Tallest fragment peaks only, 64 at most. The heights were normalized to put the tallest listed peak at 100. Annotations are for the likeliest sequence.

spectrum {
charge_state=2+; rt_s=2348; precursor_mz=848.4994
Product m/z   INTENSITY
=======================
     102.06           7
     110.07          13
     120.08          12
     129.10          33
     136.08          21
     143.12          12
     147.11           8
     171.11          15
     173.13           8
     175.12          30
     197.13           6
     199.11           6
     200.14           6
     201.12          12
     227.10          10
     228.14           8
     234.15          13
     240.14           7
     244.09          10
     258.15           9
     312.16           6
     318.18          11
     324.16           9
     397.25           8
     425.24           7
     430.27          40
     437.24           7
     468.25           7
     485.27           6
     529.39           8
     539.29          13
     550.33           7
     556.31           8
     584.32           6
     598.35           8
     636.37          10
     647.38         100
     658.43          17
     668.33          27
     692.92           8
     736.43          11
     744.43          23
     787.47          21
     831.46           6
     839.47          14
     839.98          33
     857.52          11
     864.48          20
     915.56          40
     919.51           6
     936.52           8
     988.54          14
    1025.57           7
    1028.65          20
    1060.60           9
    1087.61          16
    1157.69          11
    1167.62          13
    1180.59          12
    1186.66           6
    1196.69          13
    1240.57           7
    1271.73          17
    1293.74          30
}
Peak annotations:
imm E	102.06
y1	175.12
a2	197.13
b3	312.16
a4	397.25
b4	425.24
int. NEIK	485.27
y4	529.39
b5	539.29
y10^2	636.37
y5	658.43
b6	668.33
y11^2	692.92
y12^2	736.43
y6	787.47
parent-H2O^2	839.47
parent-NH3^2	839.98
y7	915.56
y8	1028.65
y9	1157.69
y10	1271.73
Peptide candidates:
1. (pyro)-QISLNEIKEELLKR | probable
Modified residues: cyclisation to pyroglutamate on the N-terminus
Molecular formula: C75H130N20O24
Calculated mass: 1694.9567 Da
Matched intensity: 35%
Cleavages seen: 10 of 13
From protein: Glutamyl-tRNA(Gln) amidotransferase subunit E (gatE, Q6LXT2)
Residues: 259-272
Taxon: Methanococcus maripaludis
Order not fixed by the main ion series: Q1-I2, L11-K13
Likely interfering peptide: AVSALNPTSIAVEPPELIGSGIPVSK, 3+, precursor 849.48. Ions: y1 147.11, b2 171.11, y2 234.15, b3 258.15, y4 430.27, b6 556.31, y8 744.43, y9 857.52, b11 1025.57, y12 1196.69, y13 1293.74

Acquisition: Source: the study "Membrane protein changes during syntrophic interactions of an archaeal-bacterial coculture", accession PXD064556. The study covers Nitratidesulfovibrio vulgaris str. Hildenborough and Methanococcus maripaludis S2. Experimental condition: treatment: monoculture; material: whole cells; medium: CCMA medium, anaerobic, 37 °C; time: stationary phase. The enzyme used for digestion was trypsin. The mass spectrometer used was Orbitrap Exploris 480, with HCD as the fragmentation method.